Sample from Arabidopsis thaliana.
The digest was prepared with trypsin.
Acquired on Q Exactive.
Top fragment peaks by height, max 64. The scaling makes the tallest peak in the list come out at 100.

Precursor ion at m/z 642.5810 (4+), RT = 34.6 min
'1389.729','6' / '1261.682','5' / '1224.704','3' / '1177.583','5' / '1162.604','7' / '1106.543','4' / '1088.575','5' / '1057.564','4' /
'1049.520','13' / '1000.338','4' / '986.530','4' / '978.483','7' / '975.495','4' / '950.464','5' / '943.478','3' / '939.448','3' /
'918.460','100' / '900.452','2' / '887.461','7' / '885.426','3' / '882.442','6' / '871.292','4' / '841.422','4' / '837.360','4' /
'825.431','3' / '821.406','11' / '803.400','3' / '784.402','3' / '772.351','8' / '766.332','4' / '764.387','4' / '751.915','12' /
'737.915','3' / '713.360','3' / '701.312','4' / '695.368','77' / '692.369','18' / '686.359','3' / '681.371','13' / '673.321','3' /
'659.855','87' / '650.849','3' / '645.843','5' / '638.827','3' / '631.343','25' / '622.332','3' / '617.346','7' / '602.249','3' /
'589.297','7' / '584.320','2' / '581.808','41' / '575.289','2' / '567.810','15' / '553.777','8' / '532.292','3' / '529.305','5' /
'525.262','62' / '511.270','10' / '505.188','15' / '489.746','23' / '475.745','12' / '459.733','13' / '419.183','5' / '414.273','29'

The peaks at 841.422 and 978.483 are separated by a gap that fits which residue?
Measured gap 137.061 versus residue mass 137.059: a match to histidine (H).

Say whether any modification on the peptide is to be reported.
Modified: yes (oxidation on M16).

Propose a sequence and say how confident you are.
LVAYHEAGHALVGALM[+15.9949]PEYDPVAK
Estimated probability: 99%

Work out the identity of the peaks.
414.273  y4
529.305  y5
692.369  y6
821.406  y7
918.460  y8
459.733  y8++
584.320  b5
713.360  b6
784.402  b7
841.422  b8
978.483  b9
489.746  b9++
1049.520  b10
525.262  b10++
1162.604  b11
581.808  b11++
1261.682  b12
631.343  b12++
659.855  b13++
1389.729  b14
695.368  b14++
751.915  b15++
825.431  b16++
803.400  y7-H2O
900.452  y8-H2O
622.332  b12-H2O++
650.849  b13-H2O++
686.359  b14-H2O++
602.249  int(PEYDP)